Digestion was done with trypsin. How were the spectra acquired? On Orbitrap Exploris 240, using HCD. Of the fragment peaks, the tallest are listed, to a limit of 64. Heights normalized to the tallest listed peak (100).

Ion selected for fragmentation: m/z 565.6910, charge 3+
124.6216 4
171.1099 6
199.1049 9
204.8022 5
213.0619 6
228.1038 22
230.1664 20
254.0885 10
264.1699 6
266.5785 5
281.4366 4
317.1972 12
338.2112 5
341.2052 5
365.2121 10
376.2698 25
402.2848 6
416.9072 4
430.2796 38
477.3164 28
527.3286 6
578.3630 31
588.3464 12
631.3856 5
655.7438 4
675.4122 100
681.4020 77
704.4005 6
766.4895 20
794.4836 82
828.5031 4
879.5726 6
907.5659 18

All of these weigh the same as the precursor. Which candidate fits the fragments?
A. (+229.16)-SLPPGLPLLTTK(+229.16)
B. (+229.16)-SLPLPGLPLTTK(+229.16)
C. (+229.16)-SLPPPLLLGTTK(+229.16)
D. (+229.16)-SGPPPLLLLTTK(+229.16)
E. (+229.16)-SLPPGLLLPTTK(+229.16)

The answer is E.

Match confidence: 99%
Assignments:
* 376.2698 = y1
* 477.3164 = y2
* 578.3630 = y3
* 675.4122 = y4
* 338.2112 = y4(2+)
* 317.1972 = b1
* 430.2796 = b2
* 527.3286 = b3
* 681.4020 = b5
* 794.4836 = b6
* 907.5659 = b7
* 402.2848 = a2
* 766.4895 = a6
* 879.5726 = a7
* 171.1099 = internal GL
* 199.1049 = internal PT
* 365.2121 = internal LPPG
* 230.1664 = tag ion